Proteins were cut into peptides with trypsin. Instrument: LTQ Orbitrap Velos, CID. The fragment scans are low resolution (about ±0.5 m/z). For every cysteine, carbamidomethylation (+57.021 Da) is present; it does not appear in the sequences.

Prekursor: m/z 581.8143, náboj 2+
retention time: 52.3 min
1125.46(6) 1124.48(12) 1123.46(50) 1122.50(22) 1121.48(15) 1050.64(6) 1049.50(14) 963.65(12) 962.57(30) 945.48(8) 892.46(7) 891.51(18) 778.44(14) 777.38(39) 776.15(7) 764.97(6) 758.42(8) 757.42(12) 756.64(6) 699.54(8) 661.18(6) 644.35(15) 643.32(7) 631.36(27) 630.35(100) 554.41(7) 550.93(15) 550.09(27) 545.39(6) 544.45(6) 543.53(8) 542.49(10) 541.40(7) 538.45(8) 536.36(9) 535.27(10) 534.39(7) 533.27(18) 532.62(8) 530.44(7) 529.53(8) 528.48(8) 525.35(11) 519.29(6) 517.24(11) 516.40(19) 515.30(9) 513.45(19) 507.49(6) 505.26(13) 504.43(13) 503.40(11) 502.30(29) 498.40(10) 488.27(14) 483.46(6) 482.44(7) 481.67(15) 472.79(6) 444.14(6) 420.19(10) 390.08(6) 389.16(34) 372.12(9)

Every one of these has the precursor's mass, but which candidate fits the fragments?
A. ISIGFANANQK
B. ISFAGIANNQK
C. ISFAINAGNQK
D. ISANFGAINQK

The peptide is ISANFGAINQK (D).

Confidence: 99%
Fragment matches: 630.35 (y6), 777.38 (y7), 389.16 (y3), 962.57 (y9), 502.30 (y4), 631.36 (y6 iso1), 891.51 (y8), 533.27 (b5), 481.67 (y9²⁺), 644.35 (b7-NH3), 1049.50 (y10), 778.44 (y7 iso1), 757.42 (b8-NH3), 963.65 (y9 iso1), 503.40 (y4 iso1), 525.35 (y10²⁺), 515.30 (b5-H2O), 945.48 (y9-NH3), 758.42 (b8-NH3 iso1), 534.39 (b5 iso1), 643.32 (b7-H2O), 892.46 (y8 iso1), 1050.64 (y10 iso1), 661.18 (b7), 390.08 (y3 iso1)